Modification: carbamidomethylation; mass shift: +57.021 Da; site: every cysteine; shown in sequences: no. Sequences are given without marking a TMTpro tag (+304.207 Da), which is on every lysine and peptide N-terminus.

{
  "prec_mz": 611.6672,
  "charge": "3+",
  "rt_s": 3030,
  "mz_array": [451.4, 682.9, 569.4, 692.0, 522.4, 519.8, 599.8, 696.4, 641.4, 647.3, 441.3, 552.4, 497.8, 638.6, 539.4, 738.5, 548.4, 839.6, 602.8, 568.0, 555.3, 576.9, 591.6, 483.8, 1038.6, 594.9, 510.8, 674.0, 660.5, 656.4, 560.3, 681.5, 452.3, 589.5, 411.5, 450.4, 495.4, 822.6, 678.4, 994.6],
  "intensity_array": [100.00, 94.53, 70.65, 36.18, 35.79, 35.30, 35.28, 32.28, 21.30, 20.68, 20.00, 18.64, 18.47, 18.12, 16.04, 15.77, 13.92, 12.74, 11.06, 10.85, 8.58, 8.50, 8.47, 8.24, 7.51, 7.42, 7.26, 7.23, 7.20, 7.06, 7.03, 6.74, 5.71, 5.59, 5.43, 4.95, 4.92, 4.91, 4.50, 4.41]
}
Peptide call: W[Trp->Kynurenin]PTETDVSSAK
Confidence: 90%
Modified residues: oxidation to kynurenine on W1
Monoisotopic mass: 1831.9813 Da
Error: -0.8 ppm
Explained intensity: 62%
Cleavages seen: 6 of 10
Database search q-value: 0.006
Protein: Microtubule-associated protein 4 (MAP4, P27816)
Protein's organism: Homo sapiens
Precursor neutral mass: 1831.980 Da
Order taken from the database: P2-E4, T5-D6
Fragment annotation: y1 at 451.4, y2 at 522.4, y4 at 696.4, b1 at 495.4, b4 at 822.6, b6 at 1038.6, b6²⁺ at 519.8, b7²⁺ at 569.4, b9²⁺ at 656.4, b10²⁺ at 692.0, y4-H2O at 678.4, y7-NH3 at 994.6, b6-H2O²⁺ at 510.8, b7-H2O²⁺ at 560.3, b9-H2O²⁺ at 647.3, b10-H2O²⁺ at 682.9, y1+i at 452.3

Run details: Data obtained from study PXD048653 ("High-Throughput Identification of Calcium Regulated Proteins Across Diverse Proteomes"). The biological material was derived from Homo sapiens. Sample details: strain: HEK293T; material: cell lysate, soluble fraction after heating; treatment: thermal gradient 42-62 °C (PISA); fraction: 3. The proteins underwent trypsin digestion. Fragmentation was carried out by CID, with Orbitrap Eclipse as the instrument. Fragment tolerance: 0.5 m/z.